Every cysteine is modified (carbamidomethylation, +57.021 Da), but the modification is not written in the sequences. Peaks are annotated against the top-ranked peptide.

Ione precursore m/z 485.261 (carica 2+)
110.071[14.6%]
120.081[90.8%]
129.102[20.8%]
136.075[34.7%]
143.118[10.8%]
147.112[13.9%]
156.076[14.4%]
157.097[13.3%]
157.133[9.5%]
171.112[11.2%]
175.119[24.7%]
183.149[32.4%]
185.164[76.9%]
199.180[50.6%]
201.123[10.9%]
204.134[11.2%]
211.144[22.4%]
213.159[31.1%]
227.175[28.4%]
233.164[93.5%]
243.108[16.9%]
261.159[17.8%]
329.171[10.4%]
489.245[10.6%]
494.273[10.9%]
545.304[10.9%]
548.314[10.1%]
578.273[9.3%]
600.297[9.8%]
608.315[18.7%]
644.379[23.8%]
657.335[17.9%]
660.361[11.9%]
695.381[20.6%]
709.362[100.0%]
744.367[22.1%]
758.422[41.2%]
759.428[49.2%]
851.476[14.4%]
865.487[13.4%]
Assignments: 175.119: y_1 +R; 494.273: y_4 +AFT; 608.315: y_5 +N; 709.362: y_6 +T; 261.159: b_2 +FI; 233.164: a_2; 120.081: immonium F
Peptide call: FITNAFTR, almost certain, 99%
PTMs: none | Elemental formula: C45H68N12O12 | Calculated monoisotopic mass: 968.5080 Da | Intensity explained: 34% | Bond coverage: 4 of 7 | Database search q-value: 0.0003 | Organism: Escherichia coli

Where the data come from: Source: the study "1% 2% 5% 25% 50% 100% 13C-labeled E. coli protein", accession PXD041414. The sample is from Escherichia coli. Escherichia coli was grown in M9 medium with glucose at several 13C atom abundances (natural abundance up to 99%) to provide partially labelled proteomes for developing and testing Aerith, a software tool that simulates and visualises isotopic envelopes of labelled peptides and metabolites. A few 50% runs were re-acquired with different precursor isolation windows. The sample: material: cells; medium: M9 minimal medium with glucose; extract: TCA-acetone protein extract, FASP tryptic digest; treatment: 13C-glucose labelling; dose: 5% 13C atom abundance. Proteolysis was carried out with trypsin. Spectra from Orbitrap Fusion, fragmentation method HCD.